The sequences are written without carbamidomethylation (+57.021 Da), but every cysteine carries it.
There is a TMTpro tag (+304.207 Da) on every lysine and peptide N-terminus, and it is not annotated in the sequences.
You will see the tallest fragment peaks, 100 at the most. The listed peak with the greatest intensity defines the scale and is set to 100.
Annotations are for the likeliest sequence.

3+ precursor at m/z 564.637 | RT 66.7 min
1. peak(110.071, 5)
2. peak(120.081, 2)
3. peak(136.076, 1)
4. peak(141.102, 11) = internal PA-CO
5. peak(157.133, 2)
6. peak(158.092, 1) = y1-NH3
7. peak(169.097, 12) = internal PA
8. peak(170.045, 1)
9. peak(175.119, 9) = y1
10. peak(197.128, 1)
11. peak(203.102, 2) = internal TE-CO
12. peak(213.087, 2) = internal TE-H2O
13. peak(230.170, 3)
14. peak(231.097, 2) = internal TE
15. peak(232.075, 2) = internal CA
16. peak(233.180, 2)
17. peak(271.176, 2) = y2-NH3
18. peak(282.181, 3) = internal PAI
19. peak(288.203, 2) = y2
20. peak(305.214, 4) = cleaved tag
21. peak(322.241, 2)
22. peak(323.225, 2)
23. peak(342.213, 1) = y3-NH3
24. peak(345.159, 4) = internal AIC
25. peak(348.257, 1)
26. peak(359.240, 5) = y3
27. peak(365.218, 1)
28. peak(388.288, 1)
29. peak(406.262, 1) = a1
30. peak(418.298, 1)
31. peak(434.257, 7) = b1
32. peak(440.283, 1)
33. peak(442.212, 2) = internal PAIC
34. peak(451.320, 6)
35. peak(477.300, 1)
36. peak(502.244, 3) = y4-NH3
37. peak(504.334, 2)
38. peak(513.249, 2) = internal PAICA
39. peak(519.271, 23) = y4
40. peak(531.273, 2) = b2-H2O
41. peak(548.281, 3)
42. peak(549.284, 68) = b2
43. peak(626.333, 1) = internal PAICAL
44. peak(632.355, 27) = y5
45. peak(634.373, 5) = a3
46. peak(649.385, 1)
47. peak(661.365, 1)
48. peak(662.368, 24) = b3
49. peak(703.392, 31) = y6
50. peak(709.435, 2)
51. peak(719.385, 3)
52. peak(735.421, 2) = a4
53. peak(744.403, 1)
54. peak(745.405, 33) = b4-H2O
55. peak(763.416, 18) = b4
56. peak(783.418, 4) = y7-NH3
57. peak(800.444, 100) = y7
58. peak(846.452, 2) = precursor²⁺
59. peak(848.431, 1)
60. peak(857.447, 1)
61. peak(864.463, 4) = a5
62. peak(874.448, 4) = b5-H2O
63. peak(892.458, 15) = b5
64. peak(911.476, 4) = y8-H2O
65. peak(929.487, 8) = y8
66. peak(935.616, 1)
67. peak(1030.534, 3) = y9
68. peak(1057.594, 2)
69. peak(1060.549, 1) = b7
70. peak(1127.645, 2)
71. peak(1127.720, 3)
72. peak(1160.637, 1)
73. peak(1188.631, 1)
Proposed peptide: EDITEPAICALR [99%]
Calculated monoisotopic mass: 1690.8885 Da
Matched intensity: 88%
From protein: Catenin beta-1 (Ctnnb1, Q9WU82)
Taxon: Rattus norvegicus
Measured neutral mass: 1690.889 Da

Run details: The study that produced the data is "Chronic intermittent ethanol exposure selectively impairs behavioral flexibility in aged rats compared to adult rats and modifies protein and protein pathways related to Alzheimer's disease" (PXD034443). Biological source: Rattus norvegicus. Sample conditions: material: hippocampus; time: aged (70 weeks old at start); tmt mix: ethanol gavage and water gavage rats; fraction: 15. Protein digestion was performed with trypsin. The instrument used was Q Exactive HF.